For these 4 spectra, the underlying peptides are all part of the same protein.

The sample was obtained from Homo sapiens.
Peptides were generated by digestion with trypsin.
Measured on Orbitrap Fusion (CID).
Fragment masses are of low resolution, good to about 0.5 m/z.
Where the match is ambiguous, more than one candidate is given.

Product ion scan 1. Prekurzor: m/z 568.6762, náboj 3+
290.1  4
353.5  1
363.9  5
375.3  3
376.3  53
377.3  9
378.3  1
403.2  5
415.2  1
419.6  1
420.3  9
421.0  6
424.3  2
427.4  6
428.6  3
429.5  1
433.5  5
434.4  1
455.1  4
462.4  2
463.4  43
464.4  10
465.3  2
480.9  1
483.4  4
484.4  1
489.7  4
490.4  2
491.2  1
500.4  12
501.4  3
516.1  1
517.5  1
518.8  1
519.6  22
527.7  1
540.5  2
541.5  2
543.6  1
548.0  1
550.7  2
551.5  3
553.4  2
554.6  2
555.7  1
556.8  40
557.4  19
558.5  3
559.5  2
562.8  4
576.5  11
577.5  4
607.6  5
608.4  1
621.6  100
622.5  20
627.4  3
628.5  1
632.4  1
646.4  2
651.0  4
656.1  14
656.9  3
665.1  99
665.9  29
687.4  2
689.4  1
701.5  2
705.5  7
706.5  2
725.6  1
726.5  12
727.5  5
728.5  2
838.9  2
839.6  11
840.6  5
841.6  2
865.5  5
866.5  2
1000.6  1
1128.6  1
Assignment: [TMT6plex]-DK[TMT6plex]APEELSK[TMT6plex]
Estimated confidence: 0.85
Labelled peaks:
| m/z | ion |
|---|---|
| 376.3 | y1 |
| 463.4 | y2 |
| 576.5 | y3 |
| 705.5 | y4 |
| 500.4 | b5 2+ |
| 621.6 | b7 2+ |
| 665.1 | b8 2+ |
| 656.1 | b8-H2O 2+ |
| 377.3 | y1 13C |
| 464.4 | y2 13C |
| 577.5 | y3 13C |
| 706.5 | y4 13C |

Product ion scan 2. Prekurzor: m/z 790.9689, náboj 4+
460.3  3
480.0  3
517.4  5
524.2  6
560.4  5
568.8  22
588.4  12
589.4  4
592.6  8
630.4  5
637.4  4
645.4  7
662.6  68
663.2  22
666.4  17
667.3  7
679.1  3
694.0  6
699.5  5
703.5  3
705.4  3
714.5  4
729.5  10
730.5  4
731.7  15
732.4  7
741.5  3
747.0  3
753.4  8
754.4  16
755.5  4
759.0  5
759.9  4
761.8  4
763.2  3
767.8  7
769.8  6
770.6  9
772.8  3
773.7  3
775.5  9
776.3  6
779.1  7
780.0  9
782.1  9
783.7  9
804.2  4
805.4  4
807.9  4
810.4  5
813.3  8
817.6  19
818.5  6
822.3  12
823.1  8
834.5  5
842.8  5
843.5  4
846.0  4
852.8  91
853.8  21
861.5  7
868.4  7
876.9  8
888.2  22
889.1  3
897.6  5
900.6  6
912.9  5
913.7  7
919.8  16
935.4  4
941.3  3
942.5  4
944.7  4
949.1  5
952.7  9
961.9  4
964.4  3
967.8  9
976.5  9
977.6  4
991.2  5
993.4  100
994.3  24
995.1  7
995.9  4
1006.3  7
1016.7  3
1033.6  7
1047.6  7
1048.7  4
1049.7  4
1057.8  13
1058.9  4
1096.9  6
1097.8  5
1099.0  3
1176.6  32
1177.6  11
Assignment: [TMT6plex]-SSIAGSEDAEPLAPPIK[TMT6plex]PIK[TMT6plex]PVTR
Estimated confidence: 0.99
Labelled peaks:
| m/z | ion |
|---|---|
| 888.2 | y12 2+ |
| 592.6 | y12 3+ |
| 993.4 | y14 2+ |
| 662.6 | y14 3+ |
| 1057.8 | y15 2+ |
| 517.4 | b3 |
| 588.4 | b4 |
| 645.4 | b5 |
| 732.4 | b6 |
| 861.5 | b7 |
| 976.5 | b8 |
| 1047.6 | b9 |
| 1176.6 | b10 |
| 817.6 | b15-H2O 2+ |
| 729.5 | b13 2+ or y16 3+ |
| 852.8 | y11 2+ or y20-H2O 3+ |
| 589.4 | b4 13C |
| 977.6 | b8 13C |
| 1048.7 | b9 13C |
| 1177.6 | b10 13C |

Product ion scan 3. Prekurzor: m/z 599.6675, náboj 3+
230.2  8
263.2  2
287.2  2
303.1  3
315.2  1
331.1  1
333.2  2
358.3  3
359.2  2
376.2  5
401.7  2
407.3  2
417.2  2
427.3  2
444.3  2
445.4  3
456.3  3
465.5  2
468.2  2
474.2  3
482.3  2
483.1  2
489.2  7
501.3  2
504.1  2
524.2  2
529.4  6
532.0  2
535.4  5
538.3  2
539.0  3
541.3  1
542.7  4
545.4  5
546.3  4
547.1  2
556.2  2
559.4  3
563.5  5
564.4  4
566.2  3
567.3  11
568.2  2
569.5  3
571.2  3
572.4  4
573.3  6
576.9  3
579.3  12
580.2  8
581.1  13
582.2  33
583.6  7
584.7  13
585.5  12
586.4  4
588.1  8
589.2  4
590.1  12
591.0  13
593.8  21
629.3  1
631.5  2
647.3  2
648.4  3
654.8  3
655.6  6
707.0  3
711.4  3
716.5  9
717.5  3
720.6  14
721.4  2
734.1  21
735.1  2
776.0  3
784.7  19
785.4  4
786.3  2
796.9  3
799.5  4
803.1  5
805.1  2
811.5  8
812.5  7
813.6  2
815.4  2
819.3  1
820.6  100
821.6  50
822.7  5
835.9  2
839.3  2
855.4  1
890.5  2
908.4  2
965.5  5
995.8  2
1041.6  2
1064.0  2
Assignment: [TMT6plex]-TSAGTSSSGVSNRK[TMT6plex]
Estimated confidence: 0.99
Labelled peaks:
| m/z | ion |
|---|---|
| 376.2 | y1 |
| 654.8 | y11 2+ |
| 489.2 | b3 |
| 647.3 | b5 |
| 965.5 | b9 |
| 303.1 | a1 |
| 567.3 | b11-H2O 2+ or y9-NH3 2+ |
| 716.5 | y4-NH3 or b6-H2O |
| 734.1 | y13 2+ or b6 |
| 593.8 | parent-H2O 3+ |

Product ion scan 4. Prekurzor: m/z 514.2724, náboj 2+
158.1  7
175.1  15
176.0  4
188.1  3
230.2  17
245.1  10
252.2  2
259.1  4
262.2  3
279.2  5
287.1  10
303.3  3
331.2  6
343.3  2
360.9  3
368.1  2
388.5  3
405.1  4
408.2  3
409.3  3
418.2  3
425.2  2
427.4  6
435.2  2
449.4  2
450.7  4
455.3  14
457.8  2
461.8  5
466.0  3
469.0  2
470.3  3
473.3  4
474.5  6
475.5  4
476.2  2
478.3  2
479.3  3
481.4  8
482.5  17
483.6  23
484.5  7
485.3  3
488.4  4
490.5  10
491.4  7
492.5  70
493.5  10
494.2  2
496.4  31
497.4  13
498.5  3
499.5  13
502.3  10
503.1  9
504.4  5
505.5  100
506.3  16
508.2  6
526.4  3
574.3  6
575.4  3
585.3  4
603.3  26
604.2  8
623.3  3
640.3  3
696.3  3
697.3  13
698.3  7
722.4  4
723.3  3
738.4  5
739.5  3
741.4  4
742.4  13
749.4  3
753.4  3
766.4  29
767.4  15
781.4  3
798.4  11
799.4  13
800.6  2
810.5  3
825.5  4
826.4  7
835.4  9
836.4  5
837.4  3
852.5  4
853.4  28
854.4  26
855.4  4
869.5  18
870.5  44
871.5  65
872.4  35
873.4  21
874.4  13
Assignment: [TMT6plex]-TGNTYSR
Estimated confidence: 0.99
Labelled peaks:
| m/z | ion |
|---|---|
| 175.1 | y1 |
| 262.2 | y2 |
| 425.2 | y3 |
| 640.3 | y5 |
| 697.3 | y6 |
| 331.2 | b1 |
| 502.3 | b3 |
| 603.3 | b4 |
| 766.4 | b5 |
| 853.4 | b6 |
| 158.1 | y1-NH3 |
| 245.1 | y2-NH3 |
| 408.2 | y3-NH3 |
| 585.3 | b4-H2O |
| 749.4 | b5-NH3 |
| 835.4 | b6-H2O |
| 303.3 | a1 |
| 505.5 | parent-H2O 2+ |
| 604.2 | b4 13C |
| 698.3 | y6 13C |
| 767.4 | b5 13C |

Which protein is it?
Histone-lysine N-methyltransferase 2A (KMT2A, Q03164).